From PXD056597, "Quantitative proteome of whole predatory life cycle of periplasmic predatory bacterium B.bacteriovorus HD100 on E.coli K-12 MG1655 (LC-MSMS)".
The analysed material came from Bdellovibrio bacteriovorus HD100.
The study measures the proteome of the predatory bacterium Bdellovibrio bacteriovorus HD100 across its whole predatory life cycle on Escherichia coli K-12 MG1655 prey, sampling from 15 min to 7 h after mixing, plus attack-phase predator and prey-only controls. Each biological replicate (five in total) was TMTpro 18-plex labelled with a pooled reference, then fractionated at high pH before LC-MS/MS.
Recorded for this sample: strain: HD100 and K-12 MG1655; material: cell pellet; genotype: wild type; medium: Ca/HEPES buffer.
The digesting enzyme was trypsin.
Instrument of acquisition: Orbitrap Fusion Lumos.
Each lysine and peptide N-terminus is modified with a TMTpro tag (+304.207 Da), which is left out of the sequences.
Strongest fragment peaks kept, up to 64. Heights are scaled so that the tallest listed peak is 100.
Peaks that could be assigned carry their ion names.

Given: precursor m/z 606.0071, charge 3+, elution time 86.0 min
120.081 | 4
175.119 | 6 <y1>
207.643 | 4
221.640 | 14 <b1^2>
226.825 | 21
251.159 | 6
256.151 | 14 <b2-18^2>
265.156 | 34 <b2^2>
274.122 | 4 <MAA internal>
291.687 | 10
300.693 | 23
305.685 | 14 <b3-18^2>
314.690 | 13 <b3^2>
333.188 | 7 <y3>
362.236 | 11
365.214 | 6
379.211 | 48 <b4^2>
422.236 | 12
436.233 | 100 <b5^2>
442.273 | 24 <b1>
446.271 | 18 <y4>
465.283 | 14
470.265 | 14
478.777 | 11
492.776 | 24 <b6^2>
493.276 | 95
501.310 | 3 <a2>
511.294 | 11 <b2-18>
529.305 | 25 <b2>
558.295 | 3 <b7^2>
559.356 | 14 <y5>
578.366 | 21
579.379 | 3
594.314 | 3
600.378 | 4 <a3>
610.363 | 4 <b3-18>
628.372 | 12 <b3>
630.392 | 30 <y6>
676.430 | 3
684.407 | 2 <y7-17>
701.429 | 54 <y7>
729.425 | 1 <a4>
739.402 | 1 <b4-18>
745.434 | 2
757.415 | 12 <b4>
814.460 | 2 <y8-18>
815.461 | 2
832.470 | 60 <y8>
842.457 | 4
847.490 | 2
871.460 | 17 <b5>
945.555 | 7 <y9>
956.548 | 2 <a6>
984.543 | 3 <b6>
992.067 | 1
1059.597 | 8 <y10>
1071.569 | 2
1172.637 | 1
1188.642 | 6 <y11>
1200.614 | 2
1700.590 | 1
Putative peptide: HSVENIMAAILASR [50%]; or HSVENLMAAILASR [50%]
These differ only by I and L, which have the same mass.